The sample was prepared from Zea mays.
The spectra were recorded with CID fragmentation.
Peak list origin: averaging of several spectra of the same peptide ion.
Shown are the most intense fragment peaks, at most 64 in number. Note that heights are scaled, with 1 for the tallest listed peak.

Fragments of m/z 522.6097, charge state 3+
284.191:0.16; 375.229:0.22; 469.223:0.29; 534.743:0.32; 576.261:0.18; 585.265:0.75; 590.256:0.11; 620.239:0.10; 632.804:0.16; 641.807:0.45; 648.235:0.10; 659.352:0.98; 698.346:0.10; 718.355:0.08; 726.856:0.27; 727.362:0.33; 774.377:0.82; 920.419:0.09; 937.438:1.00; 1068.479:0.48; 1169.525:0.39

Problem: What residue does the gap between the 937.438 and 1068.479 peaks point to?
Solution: The observed gap, 131.041, agrees with the residue mass of methionine (M), 131.040.

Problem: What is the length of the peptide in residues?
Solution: The peptide has 13 residues.

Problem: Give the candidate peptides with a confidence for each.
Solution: LGLLTMYDHFLSR
Probability: 99%
Other contenders: n/a

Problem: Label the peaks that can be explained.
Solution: 375.229 [y3] | 659.352 [y5] | 774.377 [y6] | 937.438 [y7] | 469.223 [y7(2+)] | 1068.479 [y8] | 534.743 [y8(2+)] | 1169.525 [y9] | 585.265 [y9(2+)] | 641.807 [y10(2+)] | 698.346 [y11(2+)] | 726.856 [y12(2+)] | 284.191 [b3] | 920.419 [y7-NH3] | 576.261 [y9-H2O(2+)] | 632.804 [y10-H2O(2+)] | 727.362 [y12(2+) isotope]

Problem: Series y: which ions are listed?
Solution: y3, y5, y6, y7, y8, y9, y10, y11 and y12.